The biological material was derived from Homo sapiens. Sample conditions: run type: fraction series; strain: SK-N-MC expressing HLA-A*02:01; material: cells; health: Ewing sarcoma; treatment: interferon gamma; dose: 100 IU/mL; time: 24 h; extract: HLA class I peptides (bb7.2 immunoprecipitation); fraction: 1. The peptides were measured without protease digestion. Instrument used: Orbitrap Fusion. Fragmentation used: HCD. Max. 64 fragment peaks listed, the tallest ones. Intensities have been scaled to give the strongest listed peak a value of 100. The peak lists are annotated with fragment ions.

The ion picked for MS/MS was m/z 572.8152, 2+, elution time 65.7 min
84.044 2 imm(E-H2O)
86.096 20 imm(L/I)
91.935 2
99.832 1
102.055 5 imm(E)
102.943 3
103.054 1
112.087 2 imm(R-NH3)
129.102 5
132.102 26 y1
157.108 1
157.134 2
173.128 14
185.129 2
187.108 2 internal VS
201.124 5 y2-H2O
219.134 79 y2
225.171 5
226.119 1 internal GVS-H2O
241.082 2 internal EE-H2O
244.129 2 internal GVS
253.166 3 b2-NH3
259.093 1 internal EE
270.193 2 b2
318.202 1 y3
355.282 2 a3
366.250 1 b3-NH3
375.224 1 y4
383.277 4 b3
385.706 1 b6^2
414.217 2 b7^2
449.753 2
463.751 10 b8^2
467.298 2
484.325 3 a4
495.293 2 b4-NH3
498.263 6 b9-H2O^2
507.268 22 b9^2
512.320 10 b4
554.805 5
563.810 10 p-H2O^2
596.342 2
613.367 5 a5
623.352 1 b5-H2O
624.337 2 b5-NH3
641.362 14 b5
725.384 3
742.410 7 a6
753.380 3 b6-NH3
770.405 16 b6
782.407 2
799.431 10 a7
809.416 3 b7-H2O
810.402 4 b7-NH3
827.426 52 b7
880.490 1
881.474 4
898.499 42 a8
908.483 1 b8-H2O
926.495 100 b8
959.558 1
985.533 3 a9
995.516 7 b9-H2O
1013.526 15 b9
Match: RLLEEEGVSL
Estimated confidence: very strong, 99%
Modified residues: none; Molecular formula: C49H85N13O18; Theoretical neutral mass: 1143.6136 Da; Bonds covered: 8 of 9; Observed mass: 1143.616 Da; Residues the ladder does not order: R1-L2